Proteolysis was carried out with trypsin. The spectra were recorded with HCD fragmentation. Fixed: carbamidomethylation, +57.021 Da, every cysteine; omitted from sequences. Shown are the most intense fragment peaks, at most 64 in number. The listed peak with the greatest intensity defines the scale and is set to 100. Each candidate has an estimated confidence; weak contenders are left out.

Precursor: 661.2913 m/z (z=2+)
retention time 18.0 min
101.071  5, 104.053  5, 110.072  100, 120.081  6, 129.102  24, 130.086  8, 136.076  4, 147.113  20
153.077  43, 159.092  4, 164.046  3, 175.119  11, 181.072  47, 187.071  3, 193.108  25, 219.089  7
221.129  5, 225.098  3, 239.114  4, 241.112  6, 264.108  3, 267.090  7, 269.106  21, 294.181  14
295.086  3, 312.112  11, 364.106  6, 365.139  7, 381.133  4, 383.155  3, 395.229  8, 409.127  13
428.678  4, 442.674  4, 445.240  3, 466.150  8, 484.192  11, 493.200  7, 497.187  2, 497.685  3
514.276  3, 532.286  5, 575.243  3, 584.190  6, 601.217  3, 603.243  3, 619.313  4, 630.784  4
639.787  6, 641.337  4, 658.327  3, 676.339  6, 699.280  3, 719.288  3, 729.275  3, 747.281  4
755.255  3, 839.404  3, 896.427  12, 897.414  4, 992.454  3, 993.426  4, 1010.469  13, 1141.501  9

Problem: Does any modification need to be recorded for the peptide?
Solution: Yes, it is modified: carbamylation on the N-terminus.

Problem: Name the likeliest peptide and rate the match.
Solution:
  [Carbamyl]-HMNGYGSHTFK (prob. 0.99)

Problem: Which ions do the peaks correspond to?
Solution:
imm(M): 104.053
imm(H): 110.072
imm(F): 120.081
y1-H2O: 129.102
y1-NH3: 130.086
imm(Y): 136.076
y1: 147.113
a1: 153.077
b1: 181.072
internal SH: 225.098
internal HT: 239.114
y2: 294.181
b2: 312.112
y3: 395.229
b3-NH3: 409.127
b4-NH3: 466.150
y4-H2O: 514.276
y4: 532.286
y5: 619.313
y6-H2O: 658.327
y6: 676.339
y7: 839.404
y8: 896.427
y9-H2O: 992.454
y9: 1010.469
y10: 1141.501

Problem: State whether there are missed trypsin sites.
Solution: No missed sites.

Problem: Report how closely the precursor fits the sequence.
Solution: Calculated m/z 661.2908 implies an error of +0.8 ppm.